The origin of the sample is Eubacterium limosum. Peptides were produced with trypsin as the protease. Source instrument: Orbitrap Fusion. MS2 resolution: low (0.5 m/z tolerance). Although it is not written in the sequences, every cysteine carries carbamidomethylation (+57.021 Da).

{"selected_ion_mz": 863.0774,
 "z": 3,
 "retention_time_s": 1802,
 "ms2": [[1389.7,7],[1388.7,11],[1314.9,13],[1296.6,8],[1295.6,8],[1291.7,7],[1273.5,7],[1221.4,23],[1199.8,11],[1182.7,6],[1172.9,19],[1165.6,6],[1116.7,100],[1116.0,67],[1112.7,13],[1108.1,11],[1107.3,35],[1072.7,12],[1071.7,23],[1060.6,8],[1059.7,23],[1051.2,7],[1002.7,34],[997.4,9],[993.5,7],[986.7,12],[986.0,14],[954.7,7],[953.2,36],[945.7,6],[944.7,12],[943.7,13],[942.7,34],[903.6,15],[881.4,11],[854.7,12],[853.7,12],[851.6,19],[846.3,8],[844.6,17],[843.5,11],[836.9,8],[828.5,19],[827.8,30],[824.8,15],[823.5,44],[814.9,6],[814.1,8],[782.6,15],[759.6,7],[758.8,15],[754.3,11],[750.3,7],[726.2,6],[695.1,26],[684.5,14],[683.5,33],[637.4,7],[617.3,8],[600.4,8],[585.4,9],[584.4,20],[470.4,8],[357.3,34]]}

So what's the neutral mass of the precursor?
2586.210 Da, found by subtracting 1.00728 from the m/z and multiplying the difference by 3.

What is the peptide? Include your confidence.
DKMEIHNEFEDQECVVNIPLK [secure]

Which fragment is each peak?
- y3, 357.3
- y4, 470.4
- y5, 584.4
- y5 isotope, 585.4
- b5, 617.3
- b10^2+, 637.4
- y6, 683.5
- y6 isotope, 684.5
- b11^2+, 695.1
- b6, 754.3
- b12^2+, 758.8
- y7, 782.6
- b13^2+, 823.5
- y14-H2O^2+, 851.6
- b14^2+, 903.6
- y8, 942.7
- y8 isotope, 943.7
- b15^2+, 953.2
- y16^2+, 986.0
- b16-H2O^2+, 993.5
- b8, 997.4
- b16^2+, 1002.7
- b17^2+, 1059.7
- y9, 1071.7
- y9 isotope, 1072.7
- y18^2+, 1107.3
- b18^2+, 1116.0
- y19^2+, 1172.9
- y10-NH3, 1182.7
- b20^2+, 1221.4
- b10, 1273.5
- b11, 1388.7
- b11 isotope, 1389.7

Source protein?
Rhodanese-like domain-containing protein (B2M23_06705, A0AAC9W2U4), residues 31 to 51 (shared; other genes: 1).

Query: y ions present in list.
y3, y4, y5, y6, y7, y8, y9, y16, y18 and y19.